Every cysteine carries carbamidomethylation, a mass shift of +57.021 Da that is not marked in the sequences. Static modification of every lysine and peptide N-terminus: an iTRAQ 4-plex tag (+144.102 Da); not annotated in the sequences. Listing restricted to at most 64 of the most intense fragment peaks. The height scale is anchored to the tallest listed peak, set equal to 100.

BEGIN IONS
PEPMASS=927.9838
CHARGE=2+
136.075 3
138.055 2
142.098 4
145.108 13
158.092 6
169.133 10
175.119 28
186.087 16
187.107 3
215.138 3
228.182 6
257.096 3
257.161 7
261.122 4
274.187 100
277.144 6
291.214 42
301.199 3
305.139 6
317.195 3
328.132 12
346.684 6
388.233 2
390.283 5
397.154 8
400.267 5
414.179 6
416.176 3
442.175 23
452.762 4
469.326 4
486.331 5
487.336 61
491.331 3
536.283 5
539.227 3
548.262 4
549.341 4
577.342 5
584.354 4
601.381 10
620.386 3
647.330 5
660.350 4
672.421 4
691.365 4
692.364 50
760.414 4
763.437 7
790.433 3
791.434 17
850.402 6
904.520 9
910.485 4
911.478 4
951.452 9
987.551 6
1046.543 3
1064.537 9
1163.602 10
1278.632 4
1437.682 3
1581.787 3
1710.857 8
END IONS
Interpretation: CKDVLTGQEFDVR (prob. 99%)
Modified residues: only the fixed ones
Formula: C74[13C]6H131N21[15N]2O25S
Precursor mass error: -1.0 ppm
Share of listed intensity explained: 54%
Cleavages seen: 9 of 12
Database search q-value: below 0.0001
Neutral mass: 1853.953 Da
Stretches of unproven order: G7-E9, F10-D11
Marked peaks:
ion	m/z
y1+	175.119
y2+	274.187
y4+	536.283
y7+	850.402
y8+	951.452
y9+	1064.537
y10+	1163.602
y11+	1278.632
b1+	305.139
b2+	577.342
b3+	692.364
b4+	791.434
b5+	904.520
b9++	660.350
b11+	1581.787
y1-NH3+	158.092
y2-NH3+	257.161
b6-H2O+	987.551
a1+	277.144
a2+	549.341
a4+	763.437
internal GQ	186.087
internal LT	215.138
internal KD	388.233
internal TGQE	416.176
intact tag	145.108

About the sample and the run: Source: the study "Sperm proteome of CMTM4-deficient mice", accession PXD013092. Sample source (organism): Mus musculus. Recorded for this sample: material: sperm; itraq mix: Cmtm4 knockout and wild type. The protein sample was treated with trypsin for digestion. MS instrument: Q Exactive.